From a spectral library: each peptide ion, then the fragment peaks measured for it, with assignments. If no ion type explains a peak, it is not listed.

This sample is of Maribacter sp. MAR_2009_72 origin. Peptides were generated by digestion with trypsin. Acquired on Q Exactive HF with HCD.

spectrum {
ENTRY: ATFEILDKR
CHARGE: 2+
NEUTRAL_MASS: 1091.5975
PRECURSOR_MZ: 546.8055
84.045: 10 = immonium E-H2O | 84.081: 20 = immonium K-NH3 | 86.097: 55 = immonium L/I | 102.055: 4 = immonium E | 120.081: 92 = immonium F | 145.097: 29 = a2 | 173.091: 22 = b2 | 175.119: 39 = y1 | 201.123: 7 = internal LD-CO | 221.128: 17 = internal TF-CO
229.116: 4 = internal LD | 249.123: 22 = internal TF | 277.118: 32 = internal FE | 302.150: 29 = b3-H2O | 303.214: 100 = y2 | 322.707: 7 = y5²⁺ | 378.167: 8 = internal TFE | 378.222: 6 = y6-H2O²⁺ | 387.230: 4 = y6²⁺ | 390.202: 6 = internal FEI
401.208: 6 = y3-NH3 | 418.240: 19 = y3 | 421.205: 4 = a4 | 431.195: 4 = b4-H2O | 449.206: 22 = b4 | 460.763: 39 = y7²⁺ | 511.287: 14 = y8²⁺ | 531.323: 44 = y4 | 534.294: 4 = a5 | 537.798: 7 = p-H2O²⁺
562.281: 5 = b5 | 644.409: 61 = y5 | 657.355: 5 = b6-H2O | 755.444: 4 = y6-H2O | 773.448: 47 = y6 | 920.521: 37 = y7
}
Probability correct: 99%